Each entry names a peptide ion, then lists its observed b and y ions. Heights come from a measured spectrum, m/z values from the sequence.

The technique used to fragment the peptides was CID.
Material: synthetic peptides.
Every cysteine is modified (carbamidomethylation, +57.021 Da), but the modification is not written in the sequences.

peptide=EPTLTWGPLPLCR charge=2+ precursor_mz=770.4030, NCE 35
227.103/0.001 (b2)
328.150/0.006 (b3)
335.150/0.065 (y2)
378.215/0.007 (y6^2+)
406.726/0.002 (y7^2+)
441.234/0.021 (b4)
448.234/0.015 (y3)
499.766/0.011 (y8^2+)
542.282/0.042 (b5)
545.286/0.744 (y4)
550.289/0.022 (y9^2+)
606.832/0.025 (y10^2+)
657.355/0.034 (y11^2+)
658.370/0.012 (y5)
705.882/0.016 (y12^2+)
728.361/0.083 (b6)
755.423/0.426 (y6)
785.383/0.039 (b7)
812.445/1.000 (y7)
882.436/0.002 (b8)
995.520/0.073 (b9)
998.524/0.542 (y8)
1092.572/0.001 (b10)
1099.572/0.268 (y9)
1205.656/0.015 (b11)
1212.656/0.020 (y10)
1313.703/0.008 (y11)
1365.687/0.007 (b12)
1410.756/0.002 (y12)

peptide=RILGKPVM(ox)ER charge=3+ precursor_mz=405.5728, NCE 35
135.600/0.001 (b2^2+)
175.119/0.072 (y1)
192.142/0.001 (b3^2+)
220.653/0.001 (b4^2+)
226.102/0.002 (y3^2+)
270.192/0.038 (b2)
275.636/0.009 (y4^2+)
284.700/0.052 (b5^2+)
304.162/0.024 (y2)
324.163/1.000 (y5^2+)
333.227/0.165 (b6^2+)
382.761/0.060 (b7^2+)
383.277/0.239 (b3)
388.210/0.042 (y6^2+)
416.721/0.006 (y7^2+)
440.298/0.419 (b4)
451.197/0.196 (y3)
456.278/0.012 (b8^2+)
473.263/0.038 (y8^2+)
520.800/0.061 (b9^2+)
529.805/0.065 (y9^2+)
550.265/0.119 (y4)
568.393/0.836 (b5)
647.318/0.434 (y5)
665.446/0.001 (b6)
764.514/0.001 (b7)
775.413/0.002 (y6)
832.435/0.005 (y7)
945.519/0.003 (y8)

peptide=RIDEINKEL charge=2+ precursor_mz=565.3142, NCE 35
252.145/0.001 (y4^2+)
257.635/0.003 (b4^2+)
261.145/0.019 (y2)
270.192/0.015 (b2)
314.177/0.001 (b5^2+)
371.198/0.012 (b6^2+)
373.208/0.005 (y6^2+)
385.219/0.174 (b3)
389.239/0.058 (y3)
430.722/0.001 (y7^2+)
435.246/0.059 (b7^2+)
487.264/0.013 (y8^2+)
499.767/1.000 (b8^2+)
503.282/0.042 (y4)
514.262/0.159 (b4)
616.366/0.028 (y5)
627.346/0.368 (b5)
741.389/0.408 (b6)
745.409/0.071 (y6)
860.436/0.006 (y7)
869.484/0.448 (b7)
973.520/0.005 (y8)
998.527/0.005 (b8)

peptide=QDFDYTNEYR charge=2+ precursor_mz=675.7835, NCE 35
244.093/0.147 (b2)
338.182/0.683 (y2)
391.161/0.221 (b3)
423.193/0.035 (y6^2+)
467.225/0.332 (y3)
480.707/0.040 (y7^2+)
506.188/0.202 (b4)
554.241/0.206 (y8^2+)
581.268/0.797 (y4)
611.754/0.293 (y9^2+)
669.251/0.072 (b5)
682.315/1.000 (y5)
770.299/0.063 (b6)
845.379/0.804 (y6)
884.342/0.032 (b7)
960.406/0.538 (y7)
1013.385/0.087 (b8)
1107.474/0.459 (y8)
1176.448/0.173 (b9)
1222.501/0.055 (y9)

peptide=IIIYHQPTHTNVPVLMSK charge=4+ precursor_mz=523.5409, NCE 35
227.175/0.337 (b2)
234.145/0.018 (y2)
239.638/0.006 (y4^2+)
289.173/0.002 (y5^2+)
320.694/0.004 (b5^2+)
337.699/0.236 (y6^2+)
340.259/0.039 (b3)
365.185/0.039 (y3)
368.538/0.004 (b9^3+)
384.724/0.041 (b6^2+)
387.233/0.008 (y7^2+)
402.221/0.012 (b10^3+)
409.557/0.011 (y11^3+)
433.250/0.007 (b7^2+)
440.235/0.083 (b11^3+)
444.255/0.039 (y8^2+)
478.269/0.196 (y4)
483.774/0.018 (b8^2+)
484.594/0.018 (y13^3+)
494.778/0.024 (y9^2+)
503.323/0.030 (b4)
505.609/0.160 (b13^3+)
530.280/0.135 (y14^3+)
552.303/0.027 (b9^2+)
563.308/0.009 (y10^2+)
576.326/0.003 (b15^3+)
577.338/0.053 (y5)
584.635/0.297 (y15^3+)
602.827/0.019 (b10^2+)
613.832/0.009 (y11^2+)
622.329/0.008 (y16^3+)
640.382/0.079 (b5)
649.017/0.009 (b17^3+)
660.024/1.000 (y17^3+)
662.358/0.176 (y12^2+)
674.391/0.338 (y6)
709.383/0.557 (b12^2+)
726.387/0.038 (y13^2+)
757.909/0.008 (b13^2+)
768.440/0.005 (b6)
773.459/0.016 (y7)
794.917/0.068 (y14^2+)
863.986/0.019 (b15^2+)
865.493/0.003 (b7)
887.502/0.014 (y8)
929.506/0.001 (b16^2+)
966.541/0.003 (b8)
973.022/0.001 (b17^2+)
988.550/0.006 (y9)
989.533/0.004 (y17^2+)
1103.600/0.001 (b9)

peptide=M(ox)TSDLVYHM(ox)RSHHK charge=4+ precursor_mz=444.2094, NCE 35
141.082/0.010 (y3^3+)
142.589/0.010 (y2^2+)
147.113/0.044 (y1)
170.092/0.003 (y4^3+)
211.119/0.004 (y3^2+)
222.126/0.008 (y5^3+)
249.090/0.136 (b2)
284.172/0.018 (y2)
316.824/0.043 (y7^3+)
336.122/0.006 (b3)
371.179/0.269 (y8^3+)
404.201/0.333 (y9^3+)
406.203/0.194 (y6^2+)
421.231/0.076 (y3)
422.858/0.092 (b10^3+)
451.149/0.055 (b4)
451.869/0.027 (b11^3+)
474.733/0.358 (y7^2+)
480.238/0.222 (y11^3+)
482.216/0.080 (b8^2+)
497.555/0.070 (b12^3+)
508.263/0.026 (y4)
509.249/0.821 (y12^3+)
542.932/0.637 (y13^3+)
543.242/0.637 (b13^3+)
555.733/0.150 (b9^2+)
556.264/1.000 (y8^2+)
564.233/0.160 (b5)
605.799/0.216 (y9^2+)
662.341/0.014 (y10^2+)
663.302/0.063 (b6)
664.364/0.012 (y5)
677.300/0.023 (b11^2+)
719.854/0.044 (y11^2+)
814.359/0.005 (b13^2+)
826.365/0.005 (b7)
948.458/0.005 (y7)

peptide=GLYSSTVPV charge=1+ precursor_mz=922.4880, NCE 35
314.207/0.001 (y3)
334.176/0.001 (b3)
415.255/0.011 (y4)
421.208/0.010 (b4)
502.287/0.012 (y5)
508.240/0.004 (b5)
589.319/0.063 (y6)
609.288/0.043 (b6)
708.356/1.000 (b7)
752.383/0.008 (y7)
805.409/0.151 (b8)
865.467/0.006 (y8)

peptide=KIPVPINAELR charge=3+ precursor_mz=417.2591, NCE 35
170.123/0.009 (b3^2+)
175.119/0.497 (y1)
209.126/0.036 (y3^2+)
242.186/0.102 (b2)
244.645/0.060 (y4^2+)
268.184/0.741 (b5^2+)
288.203/0.880 (y2)
301.666/0.480 (y5^2+)
324.726/0.374 (b6^2+)
339.239/0.127 (b3)
358.208/0.075 (y6^2+)
381.747/0.355 (b7^2+)
406.735/0.369 (y7^2+)
417.246/0.011 (y3)
417.266/0.011 (b8^2+)
438.307/0.462 (b4)
456.269/0.099 (y8^2+)
481.787/0.112 (b9^2+)
488.283/0.471 (y4)
504.795/0.314 (y9^2+)
535.360/0.361 (b5)
538.329/0.091 (b10^2+)
561.338/0.127 (y10^2+)
602.326/1.000 (y5)
648.444/0.260 (b6)
715.410/0.037 (y6)
762.487/0.035 (b7)
812.462/0.013 (y7)
833.524/0.007 (b8)

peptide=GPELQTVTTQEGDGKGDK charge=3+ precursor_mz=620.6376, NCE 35
224.132/0.001 (y4^2+)
252.642/0.016 (y5^2+)
262.140/0.002 (y2)
284.124/0.143 (b3)
310.156/0.004 (y6^2+)
319.161/0.024 (y3)
338.667/0.018 (y7^2+)
397.208/0.097 (b4)
403.188/0.010 (y8^2+)
447.256/0.003 (y4)
467.217/0.019 (y9^2+)
504.278/0.055 (y5)
517.741/0.093 (y10^2+)
525.267/0.093 (b5)
568.265/0.266 (y11^2+)
617.799/0.001 (y12^2+)
626.314/0.009 (b6)
668.323/0.771 (y13^2+)
676.326/0.095 (y7)
725.383/0.044 (b7)
732.352/0.987 (y14^2+)
771.376/0.035 (b15^2+)
788.894/1.000 (y15^2+)
799.886/0.006 (b16^2+)
805.369/0.068 (y8)
826.430/0.018 (b8)
853.416/0.727 (y16^2+)
857.400/0.050 (b17^2+)
901.942/0.005 (y17^2+)
927.478/0.004 (b9)
933.427/0.021 (y9)
1034.475/0.021 (y10)
1055.537/0.005 (b10)
1135.523/0.035 (y11)
1184.579/0.004 (b11)
1234.591/0.006 (y12)
1241.601/0.001 (b12)
1335.639/0.003 (y13)
1356.628/0.008 (b13)
1413.649/0.001 (b14)

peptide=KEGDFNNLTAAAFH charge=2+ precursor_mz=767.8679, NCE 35
258.145/0.016 (b2)
303.145/0.249 (y2)
315.166/0.020 (b3)
374.182/0.147 (y3)
403.177/0.007 (b7^2+)
430.193/0.141 (b4)
445.219/0.163 (y4)
516.257/0.172 (y5)
553.275/0.007 (y10^2+)
577.262/0.039 (b5)
581.280/0.070 (b11^2+)
617.304/0.348 (y6)
639.299/0.006 (y12^2+)
690.333/0.039 (b13^2+)
691.305/0.060 (b6)
703.820/0.059 (y13^2+)
730.388/0.111 (y7)
805.348/0.044 (b7)
844.431/0.113 (y8)
918.432/0.169 (b8)
958.474/0.148 (y9)
1019.479/0.128 (b9)
1090.516/0.155 (b10)
1105.542/0.317 (y10)
1161.553/0.238 (b11)
1220.569/0.033 (y11)
1232.591/0.568 (b12)
1277.591/0.190 (y12)
1379.659/1.000 (b13)
1406.634/0.125 (y13)

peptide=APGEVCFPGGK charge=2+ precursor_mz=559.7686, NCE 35
169.097/0.010 (b2)
204.134/0.006 (y2)
226.119/0.009 (b3)
253.142/0.029 (y5^2+)
261.156/0.022 (y3)
333.157/0.002 (y6^2+)
355.161/0.086 (b4)
358.208/0.346 (y4)
382.692/0.009 (y7^2+)
447.213/0.002 (y8^2+)
454.230/0.084 (b5)
475.724/0.011 (y9^2+)
505.277/0.144 (y5)
524.250/1.000 (y10^2+)
614.260/0.052 (b6)
665.308/0.321 (y6)
761.329/0.190 (b7)
764.376/0.215 (y7)
858.381/0.016 (b8)
893.419/0.034 (y8)
915.403/0.014 (b9)
950.440/0.219 (y9)
972.424/0.019 (b10)
1047.493/0.012 (y10)